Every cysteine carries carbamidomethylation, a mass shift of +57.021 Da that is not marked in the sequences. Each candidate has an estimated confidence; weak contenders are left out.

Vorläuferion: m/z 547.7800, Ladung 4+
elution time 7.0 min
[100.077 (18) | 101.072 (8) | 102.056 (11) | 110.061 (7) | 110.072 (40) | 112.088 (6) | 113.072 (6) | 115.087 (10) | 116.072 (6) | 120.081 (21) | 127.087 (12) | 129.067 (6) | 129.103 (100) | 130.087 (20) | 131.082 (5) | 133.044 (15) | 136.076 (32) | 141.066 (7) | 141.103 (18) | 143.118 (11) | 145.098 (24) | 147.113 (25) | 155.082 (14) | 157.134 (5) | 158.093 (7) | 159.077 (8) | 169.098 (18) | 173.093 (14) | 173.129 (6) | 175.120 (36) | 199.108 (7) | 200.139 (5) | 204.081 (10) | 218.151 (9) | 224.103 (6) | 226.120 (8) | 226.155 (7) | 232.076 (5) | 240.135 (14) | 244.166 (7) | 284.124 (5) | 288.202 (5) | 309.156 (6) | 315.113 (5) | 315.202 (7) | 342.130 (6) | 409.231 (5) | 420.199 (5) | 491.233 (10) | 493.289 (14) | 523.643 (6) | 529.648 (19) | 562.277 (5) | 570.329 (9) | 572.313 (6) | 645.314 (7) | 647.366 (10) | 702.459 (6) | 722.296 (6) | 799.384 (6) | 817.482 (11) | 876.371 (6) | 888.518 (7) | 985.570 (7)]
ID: ATCAPQHGAPGPGPADASKVVAK as its M+1 isotope
P(correct): 90%
Chemical formula: C93H151N29O30S
Intensity explained: 48%
Bond coverage: 9 of 22
Protein: Filamin-A (FLNA, P21333)
Location: 2541-2563
Species: Homo sapiens
Precursor neutral mass: 2187.091 Da (M+1 peak)
Fragment annotation:
Q immonium	101.072
H immonium	110.072
y1-H2O	129.103
y1-NH3	130.087
C(cam) immonium	133.044
a2	145.098
y1	147.113
b2-H2O	155.082
b2	173.093
y2-H2O	200.139
y2	218.151
internal GAP	226.120
internal PAD	284.124
internal PGPG	309.156
b3-H2O	315.113
internal SKV	315.202
internal PQHG	420.199
y10^2	493.289
y12^2	570.329
y14^2	647.366
y7	702.459
y8	817.482
y9	888.518
y10	985.570

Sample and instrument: organism=Homo sapiens. The protease used was trypsin. Which fragmentation method? HCD.